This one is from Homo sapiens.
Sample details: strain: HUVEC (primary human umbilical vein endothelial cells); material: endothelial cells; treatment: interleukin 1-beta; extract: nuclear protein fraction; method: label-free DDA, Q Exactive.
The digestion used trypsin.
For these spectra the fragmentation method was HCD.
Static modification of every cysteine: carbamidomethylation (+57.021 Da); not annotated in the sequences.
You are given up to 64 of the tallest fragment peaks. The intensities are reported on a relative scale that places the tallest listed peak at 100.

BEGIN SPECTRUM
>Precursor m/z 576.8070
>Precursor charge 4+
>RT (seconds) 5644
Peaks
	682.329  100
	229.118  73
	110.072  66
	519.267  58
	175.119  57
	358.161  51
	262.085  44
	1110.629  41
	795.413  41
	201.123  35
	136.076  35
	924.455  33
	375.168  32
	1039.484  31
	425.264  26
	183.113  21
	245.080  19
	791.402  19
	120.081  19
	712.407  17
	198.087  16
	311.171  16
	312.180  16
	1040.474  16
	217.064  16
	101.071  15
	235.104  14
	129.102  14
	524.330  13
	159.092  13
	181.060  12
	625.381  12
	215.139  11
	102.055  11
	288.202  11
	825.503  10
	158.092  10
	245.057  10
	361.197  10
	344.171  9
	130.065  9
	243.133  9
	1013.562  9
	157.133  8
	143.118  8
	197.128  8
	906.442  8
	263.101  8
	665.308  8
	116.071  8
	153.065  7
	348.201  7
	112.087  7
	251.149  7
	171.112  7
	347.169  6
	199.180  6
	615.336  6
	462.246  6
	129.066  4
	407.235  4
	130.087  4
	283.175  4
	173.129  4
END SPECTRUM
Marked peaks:
101.071 imm(Q)
110.072 imm(H)
112.087 imm(R-NH3)
158.092 y1-NH3
175.119 y1
198.087 b2-CH4SO
245.057 b2-NH3
262.085 b2
311.171 b3-CH4SO
312.180 y2
347.169 a3
348.201 y6-NH3²⁺
375.168 b3
425.264 y3
524.330 y4
615.336 y11-H2O²⁺
625.381 y5
712.407 y6
825.503 y7
1013.562 y9
1110.629 y10
Sequence: M[+15.9949]NILGSQSPLHPSTLSTVIHR 99%
Modified residues: oxidation on M1; Formula: C99H166N30O31S; Theoretical neutral mass: 2303.2056 Da; Backbone bonds with an ion: 11 of 20; From protein: Growth factor receptor-bound protein 10 (GRB10, Q13322); Position in protein: 469-489; Species: Homo sapiens; Observed mass: 2303.199 Da